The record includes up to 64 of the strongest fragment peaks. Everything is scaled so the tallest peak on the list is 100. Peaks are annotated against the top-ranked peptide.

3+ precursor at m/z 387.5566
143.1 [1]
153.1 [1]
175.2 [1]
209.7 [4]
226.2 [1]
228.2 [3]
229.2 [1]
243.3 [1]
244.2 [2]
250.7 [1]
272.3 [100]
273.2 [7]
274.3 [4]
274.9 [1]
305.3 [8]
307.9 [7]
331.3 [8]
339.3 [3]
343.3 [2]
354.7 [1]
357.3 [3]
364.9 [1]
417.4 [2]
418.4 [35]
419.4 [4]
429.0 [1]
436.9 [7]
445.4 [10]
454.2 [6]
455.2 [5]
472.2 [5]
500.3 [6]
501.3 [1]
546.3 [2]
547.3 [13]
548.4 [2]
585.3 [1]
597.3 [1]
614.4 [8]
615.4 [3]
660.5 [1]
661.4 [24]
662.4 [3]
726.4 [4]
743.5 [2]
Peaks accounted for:
272.3 → y2
307.9 → y5²⁺
331.3 → b3²⁺
418.4 → b1
419.4 → b1 iso1
445.4 → b5²⁺
500.3 → y4
501.3 → y4 iso1
547.3 → b2
548.4 → b2 iso1
614.4 → y5
615.4 → y5 iso1
661.4 → b3
662.4 → b3 iso1
726.4 → y6-NH3
Suggested sequence: (+304.21)-IENLDPR
Confidence in the match: 0.95
Alternative assignments: none in contention
Elemental formula: C43[13C]7H85N14[15N]O16
Theoretical neutral mass: 1159.6504 Da
Share of listed intensity explained: 74%
Bond coverage: 4 of 6
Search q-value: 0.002
Neutral mass: 1159.648 Da
Residues whose order the peaks leave open: L4-D5, P6-R7

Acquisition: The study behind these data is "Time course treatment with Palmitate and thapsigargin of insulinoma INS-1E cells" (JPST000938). Derived from Rattus rattus. The digesting enzyme was trypsin. Precursors were fragmented using CID; instrument: LTQ Orbitrap Velos. Fragment masses are of low resolution, good to about 0.5 m/z.